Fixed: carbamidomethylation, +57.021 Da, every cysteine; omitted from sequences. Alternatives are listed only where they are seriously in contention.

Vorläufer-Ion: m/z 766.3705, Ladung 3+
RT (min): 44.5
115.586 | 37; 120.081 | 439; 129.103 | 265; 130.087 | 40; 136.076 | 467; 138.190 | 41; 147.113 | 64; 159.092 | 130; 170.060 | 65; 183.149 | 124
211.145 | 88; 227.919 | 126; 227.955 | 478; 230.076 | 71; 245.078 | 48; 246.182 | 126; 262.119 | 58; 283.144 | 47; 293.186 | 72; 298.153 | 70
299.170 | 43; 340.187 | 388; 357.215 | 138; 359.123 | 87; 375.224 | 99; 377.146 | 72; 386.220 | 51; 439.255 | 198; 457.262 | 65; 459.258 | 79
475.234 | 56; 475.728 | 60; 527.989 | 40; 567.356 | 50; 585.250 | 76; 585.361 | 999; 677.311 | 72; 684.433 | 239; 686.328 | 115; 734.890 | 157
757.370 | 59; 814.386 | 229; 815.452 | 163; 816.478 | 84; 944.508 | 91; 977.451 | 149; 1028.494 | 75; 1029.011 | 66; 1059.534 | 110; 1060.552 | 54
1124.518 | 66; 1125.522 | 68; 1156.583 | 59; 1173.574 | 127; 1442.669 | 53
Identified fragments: 147.113 is y1 +K, 246.182 is y2 +V, 375.224 is y3 +E, 585.361 is y5 +PI, 293.186 is y5^2, 684.433 is y6 +V, 944.508 is y8 +EM, 1059.534 is y9 +D, 1173.574 is y10 +N, 386.220 is b3 +WKA, 457.262 is b4 +A, 686.328 is b6 +ND, 757.370 is b7 +A, 814.386 is b8 +G, 977.451 is b9 +Y, 1124.518 is b10 +F, 129.103 is y1-H2O, 130.087 is y1-NH3, 357.215 is y3-H2O, 567.356 is y5-H2O, 298.153 is b2-NH3, 183.149 is int PI-CO, 211.145 is int PI, 230.076 is int ND, 245.078 is int DE, 262.119 is int FN, 340.187 is int PIE, 359.123 is int NDE, 377.146 is int FND, 439.255 is int VPIE, 120.081 is immonium F, 136.076 is immonium Y, 159.092 is immonium W, 1125.522 is b10 iso1
ID: WKAANDAGYFNDEMVPIEVK
Confidence in the match: very strong, 99%
Modified residues: none
Chemical formula: C104H153N25O32S
Precursor error: +2.7 ppm
Matched intensity: 74%
Cleavages seen: 14 of 19

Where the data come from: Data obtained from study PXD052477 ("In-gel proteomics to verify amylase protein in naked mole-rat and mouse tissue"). The study covers Mus musculus and Heterocephalus glaber. Experimental condition: extract: in-gel tryptic digest. Peptides were produced with trypsin as the protease. These are HCD spectra acquired on Orbitrap Exploris 480.